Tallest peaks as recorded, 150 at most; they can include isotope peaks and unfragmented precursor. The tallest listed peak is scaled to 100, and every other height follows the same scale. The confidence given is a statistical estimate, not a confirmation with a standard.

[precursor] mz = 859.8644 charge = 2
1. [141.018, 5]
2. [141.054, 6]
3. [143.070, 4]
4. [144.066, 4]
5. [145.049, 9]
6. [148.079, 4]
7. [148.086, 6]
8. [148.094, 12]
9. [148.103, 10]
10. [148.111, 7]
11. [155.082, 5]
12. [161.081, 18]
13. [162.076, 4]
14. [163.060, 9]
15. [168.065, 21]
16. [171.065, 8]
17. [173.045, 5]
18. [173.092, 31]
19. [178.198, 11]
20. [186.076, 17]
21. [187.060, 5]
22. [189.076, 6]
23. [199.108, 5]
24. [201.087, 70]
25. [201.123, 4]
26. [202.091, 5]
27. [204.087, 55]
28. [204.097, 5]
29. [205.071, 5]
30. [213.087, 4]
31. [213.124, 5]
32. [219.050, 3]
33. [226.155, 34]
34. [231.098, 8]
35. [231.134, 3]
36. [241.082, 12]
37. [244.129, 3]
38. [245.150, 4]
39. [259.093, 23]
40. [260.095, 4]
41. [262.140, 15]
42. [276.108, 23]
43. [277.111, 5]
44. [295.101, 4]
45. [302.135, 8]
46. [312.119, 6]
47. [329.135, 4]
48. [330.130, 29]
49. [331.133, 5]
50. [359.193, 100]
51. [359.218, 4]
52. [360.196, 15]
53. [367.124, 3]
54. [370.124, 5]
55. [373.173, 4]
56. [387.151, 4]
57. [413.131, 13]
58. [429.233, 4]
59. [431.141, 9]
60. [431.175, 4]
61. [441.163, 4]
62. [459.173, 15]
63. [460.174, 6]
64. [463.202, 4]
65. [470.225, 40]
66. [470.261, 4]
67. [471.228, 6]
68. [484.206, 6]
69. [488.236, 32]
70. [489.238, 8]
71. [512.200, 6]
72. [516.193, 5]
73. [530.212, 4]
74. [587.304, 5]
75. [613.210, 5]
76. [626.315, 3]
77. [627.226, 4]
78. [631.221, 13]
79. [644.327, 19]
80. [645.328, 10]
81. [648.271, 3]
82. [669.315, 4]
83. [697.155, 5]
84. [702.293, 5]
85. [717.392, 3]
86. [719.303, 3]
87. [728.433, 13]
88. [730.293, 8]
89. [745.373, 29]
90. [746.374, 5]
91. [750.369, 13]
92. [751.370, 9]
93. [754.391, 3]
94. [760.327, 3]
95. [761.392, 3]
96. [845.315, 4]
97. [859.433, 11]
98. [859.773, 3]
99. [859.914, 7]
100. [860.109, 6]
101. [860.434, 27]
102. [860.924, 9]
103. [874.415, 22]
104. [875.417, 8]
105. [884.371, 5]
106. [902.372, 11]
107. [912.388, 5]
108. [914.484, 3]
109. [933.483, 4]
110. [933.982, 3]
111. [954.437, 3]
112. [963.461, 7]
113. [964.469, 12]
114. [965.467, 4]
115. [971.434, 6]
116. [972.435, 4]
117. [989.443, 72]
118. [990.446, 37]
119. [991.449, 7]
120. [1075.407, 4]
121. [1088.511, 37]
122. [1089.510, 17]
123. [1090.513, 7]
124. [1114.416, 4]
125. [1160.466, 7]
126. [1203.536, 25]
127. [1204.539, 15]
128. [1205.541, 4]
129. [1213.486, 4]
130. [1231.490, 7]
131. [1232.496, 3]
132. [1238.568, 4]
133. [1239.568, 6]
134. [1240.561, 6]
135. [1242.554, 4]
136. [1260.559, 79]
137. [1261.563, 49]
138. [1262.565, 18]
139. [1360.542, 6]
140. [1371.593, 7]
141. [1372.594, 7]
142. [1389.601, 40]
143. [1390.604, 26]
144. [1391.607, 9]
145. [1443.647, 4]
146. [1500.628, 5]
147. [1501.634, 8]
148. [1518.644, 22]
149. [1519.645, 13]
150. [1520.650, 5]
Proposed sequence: AEEEGDVDETGVEPKD
ID confidence: 99%
Close rivals: none found
Calculated mass: 1717.7166 Da; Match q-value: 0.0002; Protein: NAC-A/B domain-containing protein (LOC112285852, A0A2K1K7Z6); Residues: 155-170; Measured neutral mass: 1717.714 Da
Assigned peaks: 262.140 y2 +KD | 359.193 y3 +P | 488.236 y4 +E | 587.304 y5 +V | 644.327 y6 +G | 745.373 y7 +T | 874.415 y8 +E | 989.443 y9 +D | 1088.511 y10 +V | 1203.536 y11 +D | 1260.559 y12 +G | 1389.601 y13 +E | 1518.644 y14 +E | 201.087 b2 +AE | 330.130 b3 +E | 459.173 b4 +E | 516.193 b5 +G | 631.221 b6 +D | 730.293 b7 +V | 845.315 b8 +D | 1075.407 b10 +ET | 1231.490 b12 +GV | 1360.542 b13 +E | 244.129 y2-H2O | 470.225 y4-H2O | 626.315 y6-H2O | 971.434 y9-H2O | 1242.554 y12-H2O | 1371.593 y13-H2O | 1500.628 y14-H2O | 312.119 b3-H2O | 441.163 b4-H2O | 613.210 b6-H2O | 1114.416 b11-H2O | 1213.486 b12-H2O | 173.092 a2 | 302.135 a3 | 431.175 a4 | 702.293 a7 | 213.087 internal ET-H2O | 226.155 internal PK | 231.098 internal ET | 241.082 internal EE-H2O | 259.093 internal EE | 387.151 internal GDVD | 431.141 internal EEGD | 202.091 b2 M+1 | 260.095 internal EE M+1 | 331.133 b3 M+1 | 360.196 y3 M+1 | 460.174 b4 M+1 | 471.228 y4-H2O M+1 | 489.238 y4 M+1 | 645.328 y6 M+1 | 746.374 y7 M+1 | 875.417 y8 M+1 | 972.435 y9-H2O M+1 | 990.446 y9 M+1 | 991.449 y9 M+2 | 1089.510 y10 M+1 | 1090.513 y10 M+2 | 1204.539 y11 M+1 | 1205.541 y11 M+2 | 1232.496 b12 M+1 | 1261.563 y12 M+1 | 1262.565 y12 M+2 | 1372.594 y13-H2O M+1 | 1390.604 y13 M+1 | 1391.607 y13 M+2 | 1501.634 y14-H2O M+1 | 1519.645 y14 M+1 | 1520.650 y14 M+2

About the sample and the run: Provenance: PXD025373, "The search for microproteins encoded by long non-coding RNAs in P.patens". The sample was sourced from Physcomitrium patens. The sample: material: gametophore; extract: endogenous peptides. Peptides analyzed as is, no protease digest. Instrument: Q Exactive HF, HCD.